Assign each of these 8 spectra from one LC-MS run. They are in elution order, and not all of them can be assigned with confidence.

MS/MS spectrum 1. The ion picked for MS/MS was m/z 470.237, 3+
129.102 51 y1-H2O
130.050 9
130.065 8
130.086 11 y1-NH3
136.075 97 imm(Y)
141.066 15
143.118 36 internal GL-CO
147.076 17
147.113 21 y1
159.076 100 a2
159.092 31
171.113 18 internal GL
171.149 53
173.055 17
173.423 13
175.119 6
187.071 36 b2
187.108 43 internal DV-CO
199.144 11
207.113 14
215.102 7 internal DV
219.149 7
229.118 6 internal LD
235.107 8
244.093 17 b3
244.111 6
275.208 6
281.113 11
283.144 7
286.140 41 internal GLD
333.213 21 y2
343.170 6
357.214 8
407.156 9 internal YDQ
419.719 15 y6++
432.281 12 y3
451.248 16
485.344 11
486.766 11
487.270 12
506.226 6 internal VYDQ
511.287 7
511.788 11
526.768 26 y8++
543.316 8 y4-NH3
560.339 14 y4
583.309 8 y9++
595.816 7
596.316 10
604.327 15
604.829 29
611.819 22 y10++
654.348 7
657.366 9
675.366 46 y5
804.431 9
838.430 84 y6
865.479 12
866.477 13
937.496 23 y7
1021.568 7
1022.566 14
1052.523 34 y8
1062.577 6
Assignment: DAGLDVYDQVK(+58.01)K
Confidence: medium

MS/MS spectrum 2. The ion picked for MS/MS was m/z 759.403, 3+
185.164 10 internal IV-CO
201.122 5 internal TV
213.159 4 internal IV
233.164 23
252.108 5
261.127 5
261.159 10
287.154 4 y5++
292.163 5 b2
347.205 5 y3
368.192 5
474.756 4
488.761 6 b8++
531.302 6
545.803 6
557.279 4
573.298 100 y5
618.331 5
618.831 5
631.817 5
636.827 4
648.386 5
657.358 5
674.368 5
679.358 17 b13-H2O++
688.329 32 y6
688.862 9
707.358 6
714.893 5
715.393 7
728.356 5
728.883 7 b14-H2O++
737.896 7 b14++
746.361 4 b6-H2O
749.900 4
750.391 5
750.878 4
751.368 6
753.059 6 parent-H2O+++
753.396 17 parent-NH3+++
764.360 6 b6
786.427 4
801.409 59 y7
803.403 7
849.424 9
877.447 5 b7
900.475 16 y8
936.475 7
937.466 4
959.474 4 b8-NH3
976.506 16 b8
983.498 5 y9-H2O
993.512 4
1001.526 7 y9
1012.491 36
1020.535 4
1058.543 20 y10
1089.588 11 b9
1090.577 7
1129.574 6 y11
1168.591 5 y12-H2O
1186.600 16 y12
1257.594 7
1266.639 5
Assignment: YKDNDKIVIGAGTVLDPETAR at M+1
Confidence: high
Backbone bonds with an ion: 13 of 20

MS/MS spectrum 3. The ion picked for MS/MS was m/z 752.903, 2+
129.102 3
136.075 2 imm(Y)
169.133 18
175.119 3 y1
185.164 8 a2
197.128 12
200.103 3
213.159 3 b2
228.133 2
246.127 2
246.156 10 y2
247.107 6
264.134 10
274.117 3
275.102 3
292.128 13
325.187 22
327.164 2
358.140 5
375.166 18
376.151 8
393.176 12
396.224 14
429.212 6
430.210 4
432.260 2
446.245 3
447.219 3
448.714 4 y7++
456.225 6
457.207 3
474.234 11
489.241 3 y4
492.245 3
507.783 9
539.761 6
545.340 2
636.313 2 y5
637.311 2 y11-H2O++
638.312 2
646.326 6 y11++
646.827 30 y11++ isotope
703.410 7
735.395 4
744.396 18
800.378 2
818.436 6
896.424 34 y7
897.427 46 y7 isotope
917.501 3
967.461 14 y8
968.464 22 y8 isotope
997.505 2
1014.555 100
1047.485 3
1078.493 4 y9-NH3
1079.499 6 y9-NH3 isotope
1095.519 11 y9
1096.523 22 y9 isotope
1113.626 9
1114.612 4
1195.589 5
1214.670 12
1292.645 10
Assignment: LVPVQAPYFQDAR at M+1
Confidence: high
Backbone bonds with an ion: 8 of 12

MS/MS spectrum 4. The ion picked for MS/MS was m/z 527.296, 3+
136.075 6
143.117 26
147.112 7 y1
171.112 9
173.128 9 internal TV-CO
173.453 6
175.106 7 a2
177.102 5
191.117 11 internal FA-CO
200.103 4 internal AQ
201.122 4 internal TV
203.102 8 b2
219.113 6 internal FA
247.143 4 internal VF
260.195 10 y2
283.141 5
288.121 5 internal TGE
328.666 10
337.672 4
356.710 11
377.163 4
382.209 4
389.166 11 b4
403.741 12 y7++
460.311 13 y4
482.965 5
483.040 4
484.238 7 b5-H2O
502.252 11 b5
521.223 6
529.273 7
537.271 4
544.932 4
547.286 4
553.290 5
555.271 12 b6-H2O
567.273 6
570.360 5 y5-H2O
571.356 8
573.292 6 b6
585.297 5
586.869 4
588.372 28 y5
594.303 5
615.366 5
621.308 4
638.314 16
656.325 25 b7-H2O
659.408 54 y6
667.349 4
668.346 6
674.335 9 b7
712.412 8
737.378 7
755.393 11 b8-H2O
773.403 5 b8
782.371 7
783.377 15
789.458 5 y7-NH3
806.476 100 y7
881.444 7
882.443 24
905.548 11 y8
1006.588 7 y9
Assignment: TTGEIATVFAQTVLK at M+1
Confidence: high
Backbone bonds with an ion: 11 of 14

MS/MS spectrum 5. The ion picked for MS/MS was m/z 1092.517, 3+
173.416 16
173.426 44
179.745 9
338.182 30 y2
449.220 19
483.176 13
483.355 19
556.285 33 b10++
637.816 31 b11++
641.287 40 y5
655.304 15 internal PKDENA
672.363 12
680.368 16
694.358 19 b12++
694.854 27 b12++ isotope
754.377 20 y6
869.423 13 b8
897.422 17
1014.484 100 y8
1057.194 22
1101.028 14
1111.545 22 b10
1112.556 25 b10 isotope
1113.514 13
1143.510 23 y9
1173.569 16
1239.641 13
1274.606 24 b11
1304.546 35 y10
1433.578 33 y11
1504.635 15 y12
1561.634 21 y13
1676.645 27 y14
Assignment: LTPKDENAIEYILVN[+0.9840]GAEC[+58.0055]EPYLTSDYR
Confidence: fairly high

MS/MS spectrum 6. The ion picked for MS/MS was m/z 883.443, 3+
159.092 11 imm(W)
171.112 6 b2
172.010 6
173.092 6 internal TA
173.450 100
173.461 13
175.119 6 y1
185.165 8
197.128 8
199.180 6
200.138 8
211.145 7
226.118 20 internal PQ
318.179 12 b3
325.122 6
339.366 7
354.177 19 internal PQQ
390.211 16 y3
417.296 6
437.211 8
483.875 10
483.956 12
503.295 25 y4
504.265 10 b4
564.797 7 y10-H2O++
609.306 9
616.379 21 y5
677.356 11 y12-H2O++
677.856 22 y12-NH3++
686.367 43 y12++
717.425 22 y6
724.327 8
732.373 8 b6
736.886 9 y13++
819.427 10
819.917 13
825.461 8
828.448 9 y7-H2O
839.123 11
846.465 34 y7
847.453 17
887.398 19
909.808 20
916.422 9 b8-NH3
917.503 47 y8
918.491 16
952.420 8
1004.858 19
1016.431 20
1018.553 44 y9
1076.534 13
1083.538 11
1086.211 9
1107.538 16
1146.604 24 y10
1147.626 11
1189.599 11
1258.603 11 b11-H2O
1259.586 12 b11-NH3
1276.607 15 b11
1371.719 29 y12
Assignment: IGFWLDNSNQTPQQTAETILNTR at M+1
Confidence: high
Backbone bonds with an ion: 15 of 22

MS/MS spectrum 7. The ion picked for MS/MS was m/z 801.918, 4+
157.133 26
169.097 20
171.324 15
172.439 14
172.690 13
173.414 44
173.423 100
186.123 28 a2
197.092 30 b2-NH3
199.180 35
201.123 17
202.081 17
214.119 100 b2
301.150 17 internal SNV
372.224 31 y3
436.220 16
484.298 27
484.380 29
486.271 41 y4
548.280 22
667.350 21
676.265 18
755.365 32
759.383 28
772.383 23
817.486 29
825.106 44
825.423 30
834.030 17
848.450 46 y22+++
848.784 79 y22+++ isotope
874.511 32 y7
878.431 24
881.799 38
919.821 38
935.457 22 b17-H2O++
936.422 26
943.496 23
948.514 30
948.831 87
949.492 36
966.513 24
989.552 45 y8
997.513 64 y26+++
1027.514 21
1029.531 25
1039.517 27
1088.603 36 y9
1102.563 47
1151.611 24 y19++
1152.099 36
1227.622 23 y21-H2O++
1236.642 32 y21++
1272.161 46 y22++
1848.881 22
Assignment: VNFSNVAGLVEEKEELEEVVDFLKNPQK at M+1
Confidence: fairly high
Backbone bonds with an ion: 9 of 27

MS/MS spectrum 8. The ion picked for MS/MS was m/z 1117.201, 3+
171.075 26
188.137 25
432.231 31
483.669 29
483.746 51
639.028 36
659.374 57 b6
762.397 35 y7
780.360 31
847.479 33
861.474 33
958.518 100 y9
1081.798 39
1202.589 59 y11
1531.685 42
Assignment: AVFIDIVTSAAEEAEEAAAEEEDPVTNGTIEK at M+1
Confidence: low

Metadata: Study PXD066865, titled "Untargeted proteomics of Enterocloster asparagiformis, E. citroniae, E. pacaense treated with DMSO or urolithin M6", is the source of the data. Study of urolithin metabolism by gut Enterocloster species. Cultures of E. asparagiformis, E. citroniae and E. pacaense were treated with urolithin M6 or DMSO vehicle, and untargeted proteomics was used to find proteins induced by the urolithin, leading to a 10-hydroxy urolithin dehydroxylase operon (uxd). The sample: material: cell lysate; treatment: vehicle (DMSO); time: 4 h. Digestion was done with trypsin. Source instrument: Orbitrap Fusion.